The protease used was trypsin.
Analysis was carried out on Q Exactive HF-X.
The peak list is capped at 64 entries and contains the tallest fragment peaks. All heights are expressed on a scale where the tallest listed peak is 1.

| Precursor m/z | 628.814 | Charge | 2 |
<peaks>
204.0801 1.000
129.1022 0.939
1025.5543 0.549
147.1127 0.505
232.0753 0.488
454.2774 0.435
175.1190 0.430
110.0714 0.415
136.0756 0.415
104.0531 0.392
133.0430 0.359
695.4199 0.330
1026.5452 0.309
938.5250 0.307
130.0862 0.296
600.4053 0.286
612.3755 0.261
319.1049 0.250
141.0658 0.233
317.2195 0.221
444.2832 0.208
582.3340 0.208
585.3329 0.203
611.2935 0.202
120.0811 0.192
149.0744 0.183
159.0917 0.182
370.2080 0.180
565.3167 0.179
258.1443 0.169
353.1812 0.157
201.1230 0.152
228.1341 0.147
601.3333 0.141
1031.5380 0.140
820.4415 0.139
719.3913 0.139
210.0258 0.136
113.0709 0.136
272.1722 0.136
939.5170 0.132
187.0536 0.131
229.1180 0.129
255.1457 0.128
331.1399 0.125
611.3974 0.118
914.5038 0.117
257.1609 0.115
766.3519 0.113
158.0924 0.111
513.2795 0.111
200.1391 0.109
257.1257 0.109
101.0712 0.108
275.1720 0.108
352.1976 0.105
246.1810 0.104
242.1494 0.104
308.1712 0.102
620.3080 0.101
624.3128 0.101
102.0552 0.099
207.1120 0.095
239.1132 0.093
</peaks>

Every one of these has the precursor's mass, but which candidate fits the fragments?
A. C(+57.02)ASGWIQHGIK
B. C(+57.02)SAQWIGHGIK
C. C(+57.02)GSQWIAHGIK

C(+57.02)ASGWIQHGIK (A).

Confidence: very strong
Labelled peaks: immonium Q = 101.0712, immonium H = 110.0714, y_1-H2O = 129.1022, y_1-NH3 = 130.0862, a_1 = 133.0430, y_1 = 147.1127, immonium W = 159.0917, a_2 = 204.0801, b_2 = 232.0753, int. IQ = 242.1494, int. HGI = 308.1712, y_3 = 317.2195, b_3 = 319.1049, int. SGW = 331.1399, y_4 = 454.2774, y_9++ = 513.2795, y_5 = 582.3340, y_6 = 695.4199, y_8 = 938.5250, y_9 = 1025.5543